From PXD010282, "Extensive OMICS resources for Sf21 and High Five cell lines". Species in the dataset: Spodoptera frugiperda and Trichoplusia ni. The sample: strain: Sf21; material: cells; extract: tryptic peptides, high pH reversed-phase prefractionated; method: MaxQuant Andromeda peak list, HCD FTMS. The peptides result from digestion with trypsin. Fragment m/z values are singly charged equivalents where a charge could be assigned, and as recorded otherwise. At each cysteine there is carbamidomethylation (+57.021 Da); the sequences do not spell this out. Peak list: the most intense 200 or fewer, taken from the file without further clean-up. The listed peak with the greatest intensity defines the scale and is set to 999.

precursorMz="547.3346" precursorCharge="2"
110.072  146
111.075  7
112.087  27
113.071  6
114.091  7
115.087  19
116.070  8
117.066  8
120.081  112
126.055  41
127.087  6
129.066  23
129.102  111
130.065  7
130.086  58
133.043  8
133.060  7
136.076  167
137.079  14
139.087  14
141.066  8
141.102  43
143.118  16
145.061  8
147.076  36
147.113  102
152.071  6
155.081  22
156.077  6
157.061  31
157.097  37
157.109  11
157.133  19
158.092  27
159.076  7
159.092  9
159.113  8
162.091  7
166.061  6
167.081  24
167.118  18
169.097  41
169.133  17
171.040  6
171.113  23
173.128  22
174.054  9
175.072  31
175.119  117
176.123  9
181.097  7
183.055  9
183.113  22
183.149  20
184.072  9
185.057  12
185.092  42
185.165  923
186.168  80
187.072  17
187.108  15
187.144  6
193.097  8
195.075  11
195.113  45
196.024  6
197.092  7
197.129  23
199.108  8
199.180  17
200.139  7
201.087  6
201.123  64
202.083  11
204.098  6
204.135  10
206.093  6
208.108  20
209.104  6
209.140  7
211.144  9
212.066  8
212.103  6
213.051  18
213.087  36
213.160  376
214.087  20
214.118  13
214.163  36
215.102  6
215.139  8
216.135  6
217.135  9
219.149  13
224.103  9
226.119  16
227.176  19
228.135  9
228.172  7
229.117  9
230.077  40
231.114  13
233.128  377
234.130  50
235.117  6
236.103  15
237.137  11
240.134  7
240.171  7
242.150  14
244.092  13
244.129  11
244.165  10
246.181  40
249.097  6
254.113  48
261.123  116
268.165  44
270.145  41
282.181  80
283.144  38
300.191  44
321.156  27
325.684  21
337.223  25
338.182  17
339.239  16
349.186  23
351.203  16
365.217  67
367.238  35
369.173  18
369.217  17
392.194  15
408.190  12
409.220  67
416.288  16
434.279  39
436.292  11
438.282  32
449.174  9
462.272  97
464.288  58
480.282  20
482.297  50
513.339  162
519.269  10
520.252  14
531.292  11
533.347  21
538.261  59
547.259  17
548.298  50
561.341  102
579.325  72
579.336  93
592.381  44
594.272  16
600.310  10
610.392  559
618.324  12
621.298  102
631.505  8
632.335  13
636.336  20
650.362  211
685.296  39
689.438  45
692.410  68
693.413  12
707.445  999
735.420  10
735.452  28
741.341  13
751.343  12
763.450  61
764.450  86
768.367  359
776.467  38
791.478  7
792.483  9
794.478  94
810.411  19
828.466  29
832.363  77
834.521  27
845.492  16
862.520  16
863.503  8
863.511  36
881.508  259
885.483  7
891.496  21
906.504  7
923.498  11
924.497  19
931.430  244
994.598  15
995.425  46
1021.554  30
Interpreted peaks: 147.113 is y1 +K | 246.181 is y2 +V | 416.288 is y4 +GI | 513.339 is y5 +P | 610.392 is y6 +P | 707.445 is y7 +P | 794.478 is y8 +S | 881.508 is y9 +S | 994.598 is y10 +L | 213.160 is b2 +VL | 300.191 is b3 +S | 129.102 is y1-H2O | 130.086 is y1-NH3 | 228.172 is y2-H2O | 776.467 is y8-H2O | 863.503 is y9-H2O | 282.181 is b3-H2O | 369.217 is b4-H2O | 185.165 is a2 | 127.087 is internal PG-CO | 143.118 is internal GI-CO | 147.076 is internal SS-CO | 155.081 is internal PG | 157.061 is internal SS-H2O | 157.097 is internal SP-CO | 167.081 is internal SP-H2O | 167.118 is internal PP-CO | 171.113 is internal GI | 173.128 is internal LS-CO | 175.072 is internal SS | 183.113 is internal LS-H2O | 185.092 is internal SP | 195.113 is internal PP | 201.123 is internal LS | 268.165 is internal PGI | 349.186 is internal PPPG | 365.217 is internal PPGI | 462.272 is internal PPPGI | 464.288 is internal PPGIV | 561.341 is internal PPPGIV | 186.168 is a2 13C | 214.163 is b2 13C
Candidate: VLSSPPPGIVK (confidence 99%)
Theoretical neutral mass: 1092.6543 Da | Bond coverage: 9 of 10 | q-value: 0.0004 | Measured neutral mass: 1092.655 Da